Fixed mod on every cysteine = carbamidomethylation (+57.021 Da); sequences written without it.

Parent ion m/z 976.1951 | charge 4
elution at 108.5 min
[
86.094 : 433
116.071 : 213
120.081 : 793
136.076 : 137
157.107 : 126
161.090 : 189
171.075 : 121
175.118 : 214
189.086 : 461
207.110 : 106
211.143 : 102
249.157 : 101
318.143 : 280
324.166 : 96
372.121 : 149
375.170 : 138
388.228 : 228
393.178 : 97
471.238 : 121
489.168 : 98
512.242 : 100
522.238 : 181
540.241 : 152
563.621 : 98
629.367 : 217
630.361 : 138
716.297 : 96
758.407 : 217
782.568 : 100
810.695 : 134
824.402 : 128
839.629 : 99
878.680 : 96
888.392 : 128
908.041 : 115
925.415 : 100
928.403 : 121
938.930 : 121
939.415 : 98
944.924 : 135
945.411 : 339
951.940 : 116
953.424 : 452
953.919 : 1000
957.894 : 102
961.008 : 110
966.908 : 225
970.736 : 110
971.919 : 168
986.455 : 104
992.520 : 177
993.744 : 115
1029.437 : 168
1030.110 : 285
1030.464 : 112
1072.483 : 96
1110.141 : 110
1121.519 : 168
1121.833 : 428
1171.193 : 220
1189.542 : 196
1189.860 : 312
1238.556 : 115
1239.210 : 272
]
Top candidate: STFGFFEEGAGGYHEALEHADHDLYESFEGALGGVR - strong
Chemical formula: C175H241N45O58
Monoisotopic mass: 3900.7292 Da
Cleavages seen: 11 of 35
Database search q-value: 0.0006
Neutral mass: 3900.751 Da
Peak assignments:
[
86.094 : 433 "imm. L/I"
116.071 : 213 "unknown"
120.081 : 793 "imm. F"
136.076 : 137 "imm. Y"
157.107 : 126 "y1-H2O"
161.090 : 189 "a2"
171.075 : 121 "b2-H2O"
175.118 : 214 "y1"
189.086 : 461 "b2"
207.110 : 106 "unknown"
211.143 : 102 "unknown"
249.157 : 101 "unknown"
318.143 : 280 "b3-H2O"
324.166 : 96 "unknown"
372.121 : 149 "unknown"
375.170 : 138 "b4-H2O"
388.228 : 228 "y4"
393.178 : 97 "b4"
471.238 : 121 "unknown"
489.168 : 98 "unknown"
512.242 : 100 "unknown"
522.238 : 181 "b5-H2O"
540.241 : 152 "b5"
563.621 : 98 "unknown"
629.367 : 217 "y7"
630.361 : 138 "unknown"
716.297 : 96 "unknown"
758.407 : 217 "y8"
782.568 : 100 "unknown"
810.695 : 134 "unknown"
824.402 : 128 "unknown"
839.629 : 99 "unknown"
878.680 : 96 "unknown"
888.392 : 128 "unknown"
908.041 : 115 "unknown"
925.415 : 100 "unknown"
928.403 : 121 "unknown"
938.930 : 121 "unknown"
939.415 : 98 "unknown"
944.924 : 135 "unknown"
945.411 : 339 "b8"
951.940 : 116 "unknown"
953.424 : 452 "unknown"
953.919 : 1000 "unknown"
957.894 : 102 "unknown"
961.008 : 110 "unknown"
966.908 : 225 "unknown"
970.736 : 110 "b26+++"
971.919 : 168 "prec-NH3++++"
986.455 : 104 "y28+++"
992.520 : 177 "y10"
993.744 : 115 "unknown"
1029.437 : 168 "unknown"
1030.110 : 285 "unknown"
1030.464 : 112 "unknown"
1072.483 : 96 "y30+++"
1110.141 : 110 "unknown"
1121.519 : 168 "y31+++"
1121.833 : 428 "unknown"
1171.193 : 220 "unknown"
1189.542 : 196 "y33+++"
1189.860 : 312 "unknown"
1238.556 : 115 "y34+++"
1239.210 : 272 "unknown"
]

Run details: Sample: Haloferax mediterranei ATCC 33500. Recorded for this sample: strain: R-4 (ATCC 33500); material: membrane fraction (detergent micelles); genotype: wild type; treatment: anaerobic with 50 mM nitrate (denitrifying); time: 6 days anaerobic incubation; medium: 20% salt water with 0.5% yeast extract; extract: Triton X-100 solubilised membrane proteins; method: reversed-phase peptide LC, positive ESI QTOF, Auto MS/MS. The digest was prepared with trypsin. The data were collected using CID fragmentation.